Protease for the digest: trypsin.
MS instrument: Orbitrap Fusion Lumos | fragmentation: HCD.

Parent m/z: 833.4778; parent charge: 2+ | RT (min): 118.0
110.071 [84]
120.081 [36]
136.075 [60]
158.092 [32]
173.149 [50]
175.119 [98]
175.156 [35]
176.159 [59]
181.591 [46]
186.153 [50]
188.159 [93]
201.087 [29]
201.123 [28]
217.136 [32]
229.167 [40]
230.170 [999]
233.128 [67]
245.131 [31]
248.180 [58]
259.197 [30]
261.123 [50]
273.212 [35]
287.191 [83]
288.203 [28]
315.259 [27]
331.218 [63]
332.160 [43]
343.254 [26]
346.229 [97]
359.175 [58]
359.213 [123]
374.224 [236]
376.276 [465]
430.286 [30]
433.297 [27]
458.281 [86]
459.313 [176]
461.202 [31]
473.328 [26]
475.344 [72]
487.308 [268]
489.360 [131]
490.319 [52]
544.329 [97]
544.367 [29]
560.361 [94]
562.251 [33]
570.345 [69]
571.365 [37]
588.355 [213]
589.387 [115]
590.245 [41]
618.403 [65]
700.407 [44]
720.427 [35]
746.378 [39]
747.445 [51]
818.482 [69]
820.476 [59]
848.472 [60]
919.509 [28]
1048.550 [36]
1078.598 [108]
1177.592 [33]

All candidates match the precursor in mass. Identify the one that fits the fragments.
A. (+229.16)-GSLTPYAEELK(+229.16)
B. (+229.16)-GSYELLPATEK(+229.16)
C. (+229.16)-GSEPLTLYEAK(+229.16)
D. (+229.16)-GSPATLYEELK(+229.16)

Choose A, (+229.16)-GSLTPYAEELK(+229.16). Ion matches (b and y): 14 for A, 3 for B, 3 for C and 9 for D.

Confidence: confident, 99%
Annotated peaks: whole tag 230.170, y1+ 376.276, b3+ 487.308, b2+ 374.224, b4+ 588.355, a3+ 459.313, y2+ 489.360, y7+ 1078.598, a2+ 346.229, a4+ 560.361, b1+ 287.191, b4-H2O+ 570.345, y5+ 818.482, internal-PY-CO 233.128, y3+ 618.403, b6+ 848.472, imm(Y) 136.075, a6+ 820.476, y4+ 747.445, internal-PY 261.123, internal-PYA 332.160, internal-PYAEE 590.245, b8+ 1048.550, b9+ 1177.592, internal-PYAE 461.202, a1+ 259.197, internal-AE 201.087, b7+ 919.509, internal-SL 201.123
Another precursor seems to contribute: (+229.16)-EVLEYNVVGGK(+229.16) (2+, m/z 832.98): y2+ 433.297, b2+ 458.281, y3+ 490.319, b3+ 571.365, y4+ 589.387, b4+ 700.407